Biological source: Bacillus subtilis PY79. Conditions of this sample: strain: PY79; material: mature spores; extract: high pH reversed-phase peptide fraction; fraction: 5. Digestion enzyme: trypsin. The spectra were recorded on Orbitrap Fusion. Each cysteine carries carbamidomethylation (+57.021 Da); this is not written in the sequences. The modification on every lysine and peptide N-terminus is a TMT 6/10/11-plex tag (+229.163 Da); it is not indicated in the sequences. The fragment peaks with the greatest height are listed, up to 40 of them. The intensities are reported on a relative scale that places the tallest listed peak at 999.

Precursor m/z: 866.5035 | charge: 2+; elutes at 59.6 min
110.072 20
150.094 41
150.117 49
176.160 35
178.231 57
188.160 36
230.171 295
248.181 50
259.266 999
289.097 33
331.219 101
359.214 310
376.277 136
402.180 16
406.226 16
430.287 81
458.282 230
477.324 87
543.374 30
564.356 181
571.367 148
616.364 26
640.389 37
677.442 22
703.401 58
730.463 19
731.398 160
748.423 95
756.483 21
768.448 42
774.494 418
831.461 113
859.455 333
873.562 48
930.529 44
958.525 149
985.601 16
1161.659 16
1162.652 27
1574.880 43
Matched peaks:
y1 +K 376.277
y2 +T 477.324
y3 +S 564.356
y4 +I 677.442
y5 +P 774.494
y6 +V 873.562
y8 +CQ 1161.659
b1 +E 359.214
b2 +V 458.282
b3 +L 571.367
b4 +C 731.398
b5 +Q 859.455
b6 +V 958.525
y5-H2O 756.483
a1 331.219
a2 430.287
a3 543.374
a4 703.401
a5 831.461
a6 930.529
int. CQ 289.097
int. LCQ 402.180
cleaved tag 230.171
Ranking:
* EVLCQVPISTK (prob. 99%)
Modifications: only the fixed ones; Error: -4.7 ppm; Cleavages seen: 10 of 10; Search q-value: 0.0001; From protein: Malonate-semialdehyde dehydrogenase (iolA, P42412); Species: Bacillus subtilis; Measured neutral mass: 1730.992 Da